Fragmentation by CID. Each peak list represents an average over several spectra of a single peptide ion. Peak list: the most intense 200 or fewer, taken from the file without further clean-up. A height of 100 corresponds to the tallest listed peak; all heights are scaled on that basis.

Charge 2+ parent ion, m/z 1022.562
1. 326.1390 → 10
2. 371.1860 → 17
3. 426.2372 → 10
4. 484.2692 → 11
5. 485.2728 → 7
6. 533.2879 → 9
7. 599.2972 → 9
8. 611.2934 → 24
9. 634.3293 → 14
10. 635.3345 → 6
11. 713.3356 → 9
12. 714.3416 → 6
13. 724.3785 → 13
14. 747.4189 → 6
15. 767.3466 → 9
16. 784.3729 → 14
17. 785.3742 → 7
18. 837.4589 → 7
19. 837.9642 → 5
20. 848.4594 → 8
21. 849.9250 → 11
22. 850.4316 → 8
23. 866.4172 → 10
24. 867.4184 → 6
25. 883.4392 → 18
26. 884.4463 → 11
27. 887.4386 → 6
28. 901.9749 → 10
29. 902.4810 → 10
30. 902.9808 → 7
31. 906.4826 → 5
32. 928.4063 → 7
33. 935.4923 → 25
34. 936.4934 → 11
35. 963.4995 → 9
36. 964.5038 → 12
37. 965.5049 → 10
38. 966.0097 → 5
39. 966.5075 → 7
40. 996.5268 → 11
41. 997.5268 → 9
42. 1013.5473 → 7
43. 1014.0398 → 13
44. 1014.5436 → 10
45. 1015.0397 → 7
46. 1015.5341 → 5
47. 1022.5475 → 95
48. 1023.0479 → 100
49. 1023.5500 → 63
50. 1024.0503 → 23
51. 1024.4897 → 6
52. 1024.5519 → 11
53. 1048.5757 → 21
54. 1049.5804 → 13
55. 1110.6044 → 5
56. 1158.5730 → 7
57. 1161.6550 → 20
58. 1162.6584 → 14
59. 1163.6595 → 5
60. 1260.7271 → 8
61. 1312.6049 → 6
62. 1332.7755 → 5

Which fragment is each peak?
533.2879 is y5+; 634.3293 is y6+; 747.4189 is y7+; 848.4594 is y8+; 935.4923 is y9+; 1048.5757 is y10+; 1161.6550 is y11+; 1260.7271 is y12+; 837.4589 is y16++; 901.9749 is y17++; 371.1860 is b3+; 484.2692 is b4+; 599.2972 is b5+; 713.3356 is b6+; 784.3729 is b7+; 883.4392 is b8+; 996.5268 is b9+; 767.3466 is b7-NH3+; 866.4172 is b8-NH3+; 1013.5473 is parent-H2O++; 1014.0398 is parent-NH3++; 1022.5475 is parent++; 485.2728 is b4+ M+1; 635.3345 is y6+ M+1; 714.3416 is b6+ M+1; 785.3742 is b7+ M+1; 837.9642 is y16++ M+1; 867.4184 is b8-NH3+ M+1; 884.4463 is b8+ M+1; 902.4810 is y17++ M+1; 902.9808 is y17++ M+2; 936.4934 is y9+ M+1; 997.5268 is b9+ M+1; 1014.5436 is parent-NH3++ M+1; 1015.0397 is parent-NH3++ M+2; 1015.5341 is parent-NH3++ M+3; 1023.0479 is parent++ M+1; 1023.5500 is parent++ M+2; 1024.0503 is parent++ M+3; 1049.5804 is y10+ M+1; 1162.6584 is y11+ M+1; 1163.6595 is y11+ M+2

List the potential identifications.
1) LQELN(deam)NAVIISTITGDLTK - 90%
2) LQELNN(deam)AVIISTITGDLTK - 5%

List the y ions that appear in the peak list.
y5, y6, y7, y8, y9, y10, y11, y12, y16 and y17.

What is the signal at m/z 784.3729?
m/z 784.3729 is labelled b7+, which refers to the first 7 residues (LQELNNA), charge 1+.

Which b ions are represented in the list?
b3, b4, b5, b6, b7, b8 and b9.